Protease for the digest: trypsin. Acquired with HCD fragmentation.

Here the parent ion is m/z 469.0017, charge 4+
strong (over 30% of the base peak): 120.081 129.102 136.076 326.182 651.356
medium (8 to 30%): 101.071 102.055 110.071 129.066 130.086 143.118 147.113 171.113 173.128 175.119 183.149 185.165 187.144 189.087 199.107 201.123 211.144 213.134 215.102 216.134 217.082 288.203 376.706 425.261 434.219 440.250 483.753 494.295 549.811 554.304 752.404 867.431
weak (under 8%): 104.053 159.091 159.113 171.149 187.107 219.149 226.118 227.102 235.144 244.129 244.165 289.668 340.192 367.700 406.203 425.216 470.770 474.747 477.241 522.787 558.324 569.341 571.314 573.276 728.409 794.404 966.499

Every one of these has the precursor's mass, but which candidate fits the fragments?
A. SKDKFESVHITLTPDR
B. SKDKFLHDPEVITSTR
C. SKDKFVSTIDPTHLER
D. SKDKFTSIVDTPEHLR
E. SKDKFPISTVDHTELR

D fits best.

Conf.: almost certain, 99%
Peak assignments:
102.055: imm E
110.071: imm H
120.081: imm F
173.128: int. SI-28
175.119: y1
187.107: int. VD-28
189.087: int. TS
199.107: b2-17
201.123: int. SI
213.134: y3^2
215.102: int. VD
216.134: b2
217.082: int. DT
227.102: int. PE
244.129: int. KD
288.203: y2
326.182: y5^2
367.700: y6-18^2
376.706: y6^2
425.216: y7-18^2
425.261: y3
434.219: y7^2
474.747: y8-18^2
477.241: int. PEHL
483.753: y8^2
554.304: y4
651.356: y5
752.404: y6
794.404: b7
867.431: y7
966.499: y8